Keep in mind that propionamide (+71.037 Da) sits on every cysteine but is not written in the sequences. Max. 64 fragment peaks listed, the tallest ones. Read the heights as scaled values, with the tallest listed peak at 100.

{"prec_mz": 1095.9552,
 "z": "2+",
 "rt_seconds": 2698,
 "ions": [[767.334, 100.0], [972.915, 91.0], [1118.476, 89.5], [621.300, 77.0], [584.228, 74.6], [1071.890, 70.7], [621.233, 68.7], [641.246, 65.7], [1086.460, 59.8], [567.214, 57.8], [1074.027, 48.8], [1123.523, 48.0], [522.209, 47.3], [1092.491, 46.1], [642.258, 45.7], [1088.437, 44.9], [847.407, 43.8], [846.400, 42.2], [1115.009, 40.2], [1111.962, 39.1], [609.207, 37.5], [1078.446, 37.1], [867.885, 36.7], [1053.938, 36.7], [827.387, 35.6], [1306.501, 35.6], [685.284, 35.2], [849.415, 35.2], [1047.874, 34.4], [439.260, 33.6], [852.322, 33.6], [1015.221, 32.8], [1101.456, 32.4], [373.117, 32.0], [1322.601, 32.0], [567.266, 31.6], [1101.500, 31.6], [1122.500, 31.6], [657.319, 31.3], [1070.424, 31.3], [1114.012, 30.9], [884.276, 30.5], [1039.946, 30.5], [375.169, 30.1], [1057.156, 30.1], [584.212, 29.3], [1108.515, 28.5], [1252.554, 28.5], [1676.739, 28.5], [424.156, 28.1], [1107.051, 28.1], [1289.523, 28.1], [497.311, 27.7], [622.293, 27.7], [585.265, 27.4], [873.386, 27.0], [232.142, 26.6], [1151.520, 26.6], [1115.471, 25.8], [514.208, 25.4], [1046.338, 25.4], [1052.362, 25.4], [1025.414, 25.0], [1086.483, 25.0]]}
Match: N(deam)MGGPYGGGNYGPGGSGGSGGYGGR, about even; NMGGPYGGGNYGPGGSGGSGGYGGR selected as M+1, less likely; NMGGPYGGGN(deam)YGPGGSGGSGGYGGR, less likely
Neutral mass: 2189.896 Da
Explained peaks, taking the likeliest candidate:
232.142,y2
621.233,b6
767.334,y9
972.915,y23 2+
1052.362,b11-NH3
1122.500,y14

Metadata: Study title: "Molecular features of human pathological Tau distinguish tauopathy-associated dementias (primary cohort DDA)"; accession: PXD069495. The sample derives from Homo sapiens. Experimental condition: material: cerebral cortex; clinical group: chronic traumatic encephalopathy; extract: sarkosyl-insoluble fraction. The protease used was trypsin. The experiment used timsTOF Pro as its mass spectrometer.